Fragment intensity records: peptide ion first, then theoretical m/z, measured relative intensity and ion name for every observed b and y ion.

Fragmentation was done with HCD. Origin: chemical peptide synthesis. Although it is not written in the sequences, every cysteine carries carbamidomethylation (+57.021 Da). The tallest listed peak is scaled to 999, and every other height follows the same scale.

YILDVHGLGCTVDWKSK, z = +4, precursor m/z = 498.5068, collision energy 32
147.1128   78 [y1] / 234.1448   235 [y2] / 274.6632   137 [y4 2+] / 277.1547   333 [b2] / 332.1767   98 [y5 2+] / 362.2398   235 [y3] / 381.7109   59 [y6 2+] / 432.2347   59 [y7 2+] / 463.2311   98 [y12 3+] / 496.2539   59 [y13 3+]
505.2657   39 [b4] / 512.2501   20 [y8 2+] / 534.5962   39 [y14 3+] / 540.7607   39 [y9 2+] / 548.3191   450 [y4] / 572.2909   137 [y15 3+] / 597.3028   39 [y10 2+] / 625.8135   118 [y11 2+] / 663.3461   999 [y5] / 694.3430   176 [y12 2+]
743.8772   59 [y13 2+] / 762.4145   294 [y6] / 801.3907   137 [y14 2+] / 857.9327   78 [y15 2+] / 863.4622   157 [y7] / 1080.5143   59 [y9] / 1250.6198   39 [y11]

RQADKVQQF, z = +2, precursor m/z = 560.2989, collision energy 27
166.0863   110 [y1] / 285.1670   50 [b2] / 294.1448   490 [y2] / 349.7008   30 [b6 2+] / 356.2041   90 [b3] / 413.7301   190 [b7 2+] / 422.2034   100 [y3] / 471.2310   440 [b4] / 477.7594   639 [b8 2+] / 521.2719   50 [y4]
599.3260   280 [b5] / 649.3668   130 [y5] / 698.3944   719 [b6] / 764.3937   40 [y6] / 826.4530   999 [b7] / 954.5115   20 [b8] / 963.4894   50 [y8]

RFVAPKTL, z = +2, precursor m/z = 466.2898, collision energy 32
132.1019   100 [y1] / 233.1496   380 [y2] / 237.6448   20 [b4 2+] / 265.1708   10 [y5 2+] / 286.1712   20 [b5 2+] / 304.1768   20 [b2] / 350.2187   40 [b6 2+] / 361.2445   20 [y3] / 400.7425   420 [b7 2+] / 403.2452   130 [b3]
458.2973   40 [y4] / 474.2823   999 [b4] / 571.3351   80 [b5] / 699.4301   749 [b6] / 800.4777   20 [b7]

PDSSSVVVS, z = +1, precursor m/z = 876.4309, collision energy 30
213.0870   211 [b2] / 300.1190   477 [b3] / 387.1510   278 [b4] / 474.1831   289 [b5] / 573.2515   999 [b6] / 672.3199   821 [b7] / 771.3883   266 [b8]

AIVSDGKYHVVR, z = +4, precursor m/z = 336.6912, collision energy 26
175.1190   70 [y1] / 185.1284   70 [b2] / 255.6610   30 [y4 2+] / 274.1874   70 [y2] / 286.8363   70 [y7 3+] / 337.1927   50 [y5 2+] / 354.1893   70 [y9 3+] / 373.2558   100 [y3] / 387.2121   80 [y10 3+] / 401.2401   40 [y6 2+]
429.7509   380 [y7 2+] / 487.2643   280 [y8 2+] / 510.3147   160 [y4] / 530.7803   999 [y9 2+] / 580.3146   60 [y10 2+] / 673.3780   190 [y5] / 858.4944   20 [y7]

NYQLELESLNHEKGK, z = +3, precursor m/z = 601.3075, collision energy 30
147.1128   80 [y1] / 204.1343   161 [y2] / 278.1135   241 [b2] / 332.2292   103 [y3] / 356.6905   11 [y6 2+] / 406.1721   253 [b3] / 456.7485   126 [y8 2+] / 461.2718   92 [y4] / 519.2562   23 [b4] / 521.2698   103 [y9 2+]
577.8118   368 [y10 2+] / 598.3307   92 [y5] / 642.3331   471 [y11 2+] / 698.8752   999 [y12 2+] / 712.3737   161 [y6] / 762.9045   494 [y13 2+] / 825.4577   69 [y7] / 844.4361   103 [y14 2+] / 912.4897   241 [y8] / 1041.5323   161 [y9]
1154.6165   115 [y10] / 1283.6591   92 [y11]

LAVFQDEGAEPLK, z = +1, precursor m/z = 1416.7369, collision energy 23
357.2496   90 [y3] / 486.2922   140 [y4] / 557.3293   60 [y5] / 559.3239   50 [b5] / 614.3508   350 [y6] / 674.3508   50 [b6] / 743.3934   420 [y7] / 803.3934   100 [b7] / 858.4203   140 [y8] / 860.4149   40 [b8]
931.4520   260 [b9] / 986.4789   50 [y9] / 1060.4945   999 [b10] / 1133.5474   110 [y10] / 1157.5474   50 [b11] / 1232.6157   80 [y11] / 1270.6313   160 [b12]

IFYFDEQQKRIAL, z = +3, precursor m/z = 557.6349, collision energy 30
261.1598   140 [b2] / 472.3242   60 [y4] / 493.2931   60 [y8 2+] / 550.8066   110 [y9 2+] / 600.4191   30 [y5] / 624.3408   270 [y10 2+] / 705.8724   999 [y11 2+] / 728.4777   40 [y6] / 779.4066   430 [y12 2+] / 856.5363   40 [y7]
985.5789   20 [y8] / 1100.6058   60 [y9] / 1247.6743   20 [y10]

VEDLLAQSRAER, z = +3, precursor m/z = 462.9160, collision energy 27
175.1190   30 [y1] / 229.1183   120 [b2] / 344.1452   60 [b3] / 373.6988   10 [y6 2+] / 409.2174   100 [y7 2+] / 457.2293   10 [b4] / 465.7594   160 [y8 2+] / 522.3015   200 [y9 2+] / 579.8149   999 [y10 2+] / 644.3362   519 [y11 2+]

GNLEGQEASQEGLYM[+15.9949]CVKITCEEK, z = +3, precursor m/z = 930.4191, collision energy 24
172.0717   357 [b2] / 285.1557   428 [b3] / 414.1983   214 [b4] / 565.2286   143 [y4] / 599.2784   71 [b6] / 666.2763   71 [y5] / 728.3210   71 [b7] / 779.3604   71 [y6] / 823.8830   285 [y13 2+] / 888.4043   214 [y14 2+]
952.4335   71 [y15 2+] / 995.9496   571 [y16 2+] / 1031.4681   714 [y17 2+] / 1095.9894   642 [y18 2+] / 1188.5294   999 [y20 2+] / 1253.0508   428 [y21 2+]

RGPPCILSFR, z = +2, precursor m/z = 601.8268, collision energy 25
175.1190   999 [y1] / 214.1299   260 [b2] / 322.1874   70 [y2] / 341.1787   110 [b6 2+] / 409.2194   90 [y3] / 441.2367   90 [b8 2+] / 495.2655   290 [y8 2+] / 522.3035   90 [y4] / 523.7762   130 [y9 2+] / 568.2661   110 [b5]
681.3501   320 [b6] / 794.4341   509 [b7] / 881.4662   310 [b8] / 989.5237   330 [y8] / 1028.5345   729 [b9] / 1046.5452   879 [y9]

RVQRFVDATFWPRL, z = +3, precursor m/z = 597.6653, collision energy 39
132.1019   333 [y1] / 270.6719   280 [b4 2+] / 288.2030   67 [y2] / 344.2061   80 [b5 2+] / 384.2354   133 [b3] / 385.2558   360 [y3] / 451.2538   999 [b7 2+] / 486.7723   67 [b8 2+] / 537.2961   306 [b9 2+] / 571.3351   306 [y4]
610.8304   426 [b10 2+] / 703.8701   213 [b11 2+] / 704.3802   160 [y11 2+] / 718.4035   293 [y5] / 752.3964   67 [b12 2+] / 819.4512   160 [y6] / 890.4883   400 [y7] / 1005.5153   146 [y8] / 1251.6521   67 [y10]